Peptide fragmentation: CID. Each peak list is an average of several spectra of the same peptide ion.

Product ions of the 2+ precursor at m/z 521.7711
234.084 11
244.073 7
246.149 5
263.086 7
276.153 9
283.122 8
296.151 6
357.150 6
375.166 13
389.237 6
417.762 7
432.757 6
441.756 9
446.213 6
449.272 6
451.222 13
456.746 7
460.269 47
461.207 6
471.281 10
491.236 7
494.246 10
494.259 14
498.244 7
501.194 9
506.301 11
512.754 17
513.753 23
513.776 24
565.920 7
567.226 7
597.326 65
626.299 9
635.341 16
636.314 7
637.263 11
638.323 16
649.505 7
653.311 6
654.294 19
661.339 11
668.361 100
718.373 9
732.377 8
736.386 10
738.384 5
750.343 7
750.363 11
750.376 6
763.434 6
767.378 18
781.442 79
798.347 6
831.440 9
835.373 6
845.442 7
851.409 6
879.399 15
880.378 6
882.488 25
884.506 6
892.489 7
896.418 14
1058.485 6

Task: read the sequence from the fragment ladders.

The precursor at m/z 521.7711, charge 2+, has a neutral mass of 1041.528 Da.

y series, read from the C-terminus, starting from water plus a proton (19.018):
y2 276.153: +257.135 = possibly A + W, or E + K, or R + T (order not shown)
y3 389.237: +113.084 = L/I
y4 460.269: +71.032 = A
y5 597.326: +137.057 = H
y6 668.361: +71.035 = A
y7 781.442: +113.081 = L/I
y8 882.488: +101.046 = T
The whole peptide (MH+) lies 160.05 above the last y ion, matching possibly C + G (order not shown)

Reading the b ions from the N-terminus, with a proton (1.007) as the start:
b? 375.166: +374.159 = a gap, left open
b? 446.213: +71.047 = A
b? 654.294: +208.081 = possibly A + H (order not shown)
b? 767.378: +113.084 = L/I
b? 896.418: +129.040 = E
Last b -> MH+ - H2O (whole peptide): 128.11 = K

What the steps support is (160.05 Da)TLAHALEK; they leave the rest open. I and L are not distinguished.

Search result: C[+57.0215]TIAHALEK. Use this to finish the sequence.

C[+57.0215] weighs 160.031, for the gap of 160.05.
Calculated mass 1041.528 Da; observed 1041.528 Da.

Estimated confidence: 0.99
Fragment matches: 668.361 is y(6), 781.442 is y(7), 597.326 is y(5), 460.269 is y(4), 882.488 is y(8), 654.294 is b(6), 767.378 is b(7), 512.754 is parent-H2O^2, 896.418 is b(8), 375.166 is b(3), 451.222 is int HALE, 234.084 is a(2), 276.153 is y(2), 626.299 is a(6), 441.756 is y(8)^2, 283.122 is b(5)-H2O^2, 244.073 is b(2)-H2O, 763.434 is y(7)-H2O, 446.213 is b(4), 389.237 is y(3), 357.150 is b(3)-H2O, 432.757 is y(8)-H2O^2